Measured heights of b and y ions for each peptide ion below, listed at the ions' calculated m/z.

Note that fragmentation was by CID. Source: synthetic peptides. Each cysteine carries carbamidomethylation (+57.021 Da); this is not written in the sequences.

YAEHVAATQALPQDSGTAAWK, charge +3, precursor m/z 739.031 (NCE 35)
235.1077 = 1 = b2
238.1368 = 1 = y4++
251.1082 = 1 = b4++
317.1714 = 1 = y6++
333.1921 = 7 = y2
360.6874 = 1 = y7++
364.1503 = 3 = b3
371.6796 = 3 = b7++
404.2292 = 5 = y3
418.2009 = 1 = y8++
422.2034 = 1 = b8++
475.2664 = 2 = y4
482.2302 = 1 = y9++
486.2327 = 4 = b9++
501.2092 = 1 = b4
521.7513 = 28 = b10++
530.7565 = 90 = y10++
576.3140 = 5 = y5
578.2933 = 66 = b11++
587.2986 = 11 = y11++
600.2776 = 4 = b5
622.8171 = 4 = y12++
633.3355 = 6 = y6
671.3148 = 3 = b6
686.8464 = 10 = y13++
690.8489 = 9 = b13++
720.3675 = 12 = y7
748.3624 = 1 = b14++
791.8784 = 5 = b15++
808.4073 = 2 = y16++
820.3892 = 2 = b16++
835.3945 = 8 = y8
843.3995 = 5 = b8
857.9416 = 2 = y17++
870.9130 = 3 = b17++
906.4316 = 3 = b18++
926.4710 = 2 = y18++
963.4531 = 3 = y9
971.4581 = 3 = b9
1026.5109 = 4 = y20++
1034.9897 = 19 = b20++
1042.4952 = 22 = b10
1060.5059 = 100 = y10
1155.5793 = 36 = b11
1173.5898 = 2 = y11
1244.6270 = 3 = y12
1252.6321 = 1 = b12
1372.6855 = 1 = y13

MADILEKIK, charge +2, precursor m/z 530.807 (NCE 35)
203.0849 = 20 = b2
259.1708 = 1 = y4++
260.1969 = 10 = y2
318.1118 = 58 = b3
372.2549 = 6 = y6++
388.2918 = 32 = y3
401.2124 = 1 = b7++
429.7684 = 55 = y7++
431.1959 = 20 = b4
457.7544 = 1 = b8++
465.2870 = 51 = y8++
517.3344 = 47 = y4
544.2800 = 9 = b5
630.4185 = 100 = y5
673.3225 = 18 = b6
743.5026 = 43 = y6
801.4175 = 8 = b7
858.5295 = 89 = y7
914.5016 = 36 = b8
929.5666 = 32 = y8

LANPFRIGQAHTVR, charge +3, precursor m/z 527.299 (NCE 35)
175.1190 = 2 = y1
185.1284 = 10 = b2
188.1212 = 1 = y3++
256.6506 = 2 = y4++
274.1874 = 1 = y2
292.1692 = 2 = y5++
299.1714 = 9 = b3
350.2005 = 2 = b6++
356.1985 = 2 = y6++
375.2350 = 5 = y3
384.7092 = 1 = y7++
396.2242 = 2 = b4
435.2532 = 3 = b8++
441.2512 = 2 = y8++
499.2825 = 11 = b9++
512.2939 = 9 = y4
583.3311 = 3 = y5
592.8360 = 6 = y10++
603.3306 = 4 = b11++
641.3624 = 76 = y11++
698.3839 = 100 = y12++
699.3937 = 16 = b6
703.3886 = 4 = b13++
711.3896 = 4 = y6
733.9024 = 33 = y13++
768.4111 = 1 = y7
812.4777 = 1 = b7
869.4992 = 1 = b8
881.4952 = 1 = y8
997.5578 = 1 = b9
1068.5948 = 1 = b10

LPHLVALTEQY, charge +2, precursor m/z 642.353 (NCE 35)
182.0812 = 2 = y1
211.1441 = 1 = b2
280.6814 = 1 = b5++
310.1397 = 19 = y2
316.2000 = 1 = b6++
348.2030 = 7 = b3
423.2658 = 2 = b8++
439.1823 = 4 = y3
461.2871 = 17 = b4
487.7871 = 14 = b9++
540.2300 = 26 = y4
551.8164 = 100 = b10++
560.3555 = 32 = b5
631.3926 = 19 = b6
653.3141 = 4 = y5
724.3512 = 17 = y6
744.4767 = 62 = b7
823.4196 = 2 = y7
845.5244 = 22 = b8
936.5037 = 1 = y8
974.5670 = 29 = b9
1073.5626 = 1 = y9
1102.6255 = 17 = b10
1170.6154 = 1 = y10

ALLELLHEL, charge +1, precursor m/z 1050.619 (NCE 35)
298.2125 = 1 = b3
398.2034 = 19 = y3
427.2551 = 2 = b4
511.2875 = 6 = y4
540.3392 = 12 = b5
624.3715 = 6 = y5
653.4232 = 12 = b6
753.4141 = 4 = y6
790.4822 = 42 = b7
866.4982 = 5 = y7
919.5247 = 100 = b8

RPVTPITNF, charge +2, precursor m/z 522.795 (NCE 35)
166.0863 = 13 = y1
254.1611 = 5 = b2
276.1686 = 2 = b5++
280.1292 = 23 = y2
332.7107 = 2 = b6++
353.2296 = 10 = b3
381.1768 = 32 = y3
383.2345 = 8 = b7++
440.2560 = 100 = b8++
454.2773 = 41 = b4
494.2609 = 11 = y4
551.3300 = 2 = b5
591.3137 = 30 = y5
664.4141 = 75 = b6
692.3614 = 6 = y6
765.4617 = 54 = b7
791.4298 = 2 = y7
879.5047 = 29 = b8
888.4825 = 1 = y8

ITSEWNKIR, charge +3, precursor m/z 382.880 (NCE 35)
144.6051 = 1 = y2++
175.1190 = 1 = y1
208.6526 = 1 = y3++
215.1390 = 12 = b2
265.6741 = 1 = y4++
288.2030 = 1 = y2
302.1711 = 1 = b3
358.7137 = 2 = y5++
416.2980 = 1 = y3
423.2350 = 1 = y6++
430.2191 = 1 = b7++
431.2137 = 1 = b4
466.7511 = 100 = y7++
486.7611 = 1 = b8++
517.2749 = 81 = y8++
530.3409 = 1 = y4
617.2930 = 1 = b5
716.4202 = 1 = y5
731.3359 = 1 = b6
845.4628 = 1 = y6
859.4308 = 1 = b7